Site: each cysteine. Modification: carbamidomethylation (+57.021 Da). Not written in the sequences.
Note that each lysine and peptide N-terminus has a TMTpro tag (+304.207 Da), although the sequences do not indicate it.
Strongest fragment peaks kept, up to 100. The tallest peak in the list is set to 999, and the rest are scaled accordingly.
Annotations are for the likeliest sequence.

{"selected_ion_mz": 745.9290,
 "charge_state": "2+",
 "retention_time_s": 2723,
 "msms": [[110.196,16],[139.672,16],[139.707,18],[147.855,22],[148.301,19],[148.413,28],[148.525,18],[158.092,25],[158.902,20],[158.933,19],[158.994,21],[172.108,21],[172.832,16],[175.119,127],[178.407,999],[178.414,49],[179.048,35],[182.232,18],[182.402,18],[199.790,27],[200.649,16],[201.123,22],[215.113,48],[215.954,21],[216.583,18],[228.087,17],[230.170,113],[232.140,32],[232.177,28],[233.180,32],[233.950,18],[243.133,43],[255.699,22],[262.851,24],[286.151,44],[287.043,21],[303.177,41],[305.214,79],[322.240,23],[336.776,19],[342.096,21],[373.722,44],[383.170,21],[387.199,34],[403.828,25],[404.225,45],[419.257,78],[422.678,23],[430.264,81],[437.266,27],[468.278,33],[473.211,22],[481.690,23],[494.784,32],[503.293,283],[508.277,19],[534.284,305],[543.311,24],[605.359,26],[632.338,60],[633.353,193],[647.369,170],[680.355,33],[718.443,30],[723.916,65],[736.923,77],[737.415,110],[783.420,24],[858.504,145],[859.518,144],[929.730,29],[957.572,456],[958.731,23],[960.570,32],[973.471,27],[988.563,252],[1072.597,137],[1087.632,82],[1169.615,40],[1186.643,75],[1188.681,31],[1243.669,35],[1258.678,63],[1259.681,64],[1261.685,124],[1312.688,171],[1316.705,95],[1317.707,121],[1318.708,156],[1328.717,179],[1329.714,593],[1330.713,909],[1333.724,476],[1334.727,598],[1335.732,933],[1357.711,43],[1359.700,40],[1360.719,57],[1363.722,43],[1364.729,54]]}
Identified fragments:
mz,ion
158.092,y1-NH3
175.119,y1
215.113,y2-NH3
232.140,y2
286.151,y3-NH3
303.177,y3
305.214,whole tag
387.199,y4-NH3
404.225,y4
419.257,b1
503.293,y5
534.284,b2
605.359,a3
632.338,y6
633.353,b3
736.923,precursor-H2O 2+
737.415,precursor-NH3 2+
858.504,y8
859.518,b5
957.572,y9
960.570,a6
988.563,b6
1072.597,y10
1087.632,b7
1188.681,b8
Suggested sequence: NDVILEVTAGR - 0.99
Mods: only the fixed ones
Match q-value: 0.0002
Source protein: Peptide chain release factor 1, mitochondrial (MTRF1, O75570)
Protein positions: 183-193
Precursor neutral mass: 1489.843 Da

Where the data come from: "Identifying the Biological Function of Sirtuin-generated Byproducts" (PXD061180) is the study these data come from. The sample material stems from Homo sapiens. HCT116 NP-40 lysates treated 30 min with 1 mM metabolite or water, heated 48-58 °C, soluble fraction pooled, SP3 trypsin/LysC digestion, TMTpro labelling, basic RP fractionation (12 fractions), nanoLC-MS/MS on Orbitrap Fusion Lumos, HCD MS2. Recorded for this sample: strain: HCT116; material: cell lysate; extract: soluble fraction after 48-58 °C heat gradient; multiplexed treatments: water control, O-acetyl-ADP-ribose, ADP-ribose, nicotinamide, NAD, AMP (1 mM each). Protease for the digest: trypsin. Data were collected with HCD fragmentation on Orbitrap Fusion Lumos.